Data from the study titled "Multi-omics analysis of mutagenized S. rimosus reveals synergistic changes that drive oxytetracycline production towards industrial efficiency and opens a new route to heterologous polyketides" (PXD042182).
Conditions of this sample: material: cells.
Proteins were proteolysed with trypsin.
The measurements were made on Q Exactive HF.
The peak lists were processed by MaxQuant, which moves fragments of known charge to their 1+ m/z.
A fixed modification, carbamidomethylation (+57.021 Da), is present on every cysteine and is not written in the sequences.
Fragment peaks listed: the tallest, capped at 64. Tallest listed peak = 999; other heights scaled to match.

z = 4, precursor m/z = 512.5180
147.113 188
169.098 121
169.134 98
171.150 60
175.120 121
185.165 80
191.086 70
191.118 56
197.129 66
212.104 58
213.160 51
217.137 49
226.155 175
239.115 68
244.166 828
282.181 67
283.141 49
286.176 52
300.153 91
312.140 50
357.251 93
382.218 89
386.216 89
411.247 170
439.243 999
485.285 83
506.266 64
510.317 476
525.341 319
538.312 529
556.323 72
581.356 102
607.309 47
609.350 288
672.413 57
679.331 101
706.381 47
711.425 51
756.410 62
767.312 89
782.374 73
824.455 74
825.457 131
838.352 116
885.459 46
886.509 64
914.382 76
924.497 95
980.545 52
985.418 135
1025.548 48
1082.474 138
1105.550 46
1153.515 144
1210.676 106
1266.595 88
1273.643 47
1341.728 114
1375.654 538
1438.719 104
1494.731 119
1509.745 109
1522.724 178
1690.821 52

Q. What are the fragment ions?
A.
y1: 147.113
y2: 244.166
y3: 357.251
y5: 525.341
y6: 672.413
y8: 924.497
y9: 1025.548
y12: 1438.719
y13: 1509.745
b4: 382.218
b5: 439.243
b6: 538.312
b7: 609.350
b8: 756.410
b9: 885.459
b13: 1375.654
b14: 1522.724
b16: 1690.821
y2-H2O: 226.155
y11-H2O: 1273.643
b11-H2O: 1105.550
b13-H2O 2+: 679.331
a5: 411.247
a6: 510.317
a7: 581.356
a14: 1494.731
internal PA: 169.098
internal HT: 239.115
internal PAL: 282.181
internal PAGG: 283.141

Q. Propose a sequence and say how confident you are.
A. RPAGGVAFEHTHDFPALPK
Estimated confidence: confident

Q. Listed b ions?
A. b4, b5, b6, b7, b8, b9, b13, b14 and b16.

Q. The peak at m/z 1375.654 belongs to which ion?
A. That's b13 at m/z 1375.654, in other words the first 13 residues (RPAGGVAFEHTHD), charge 1+.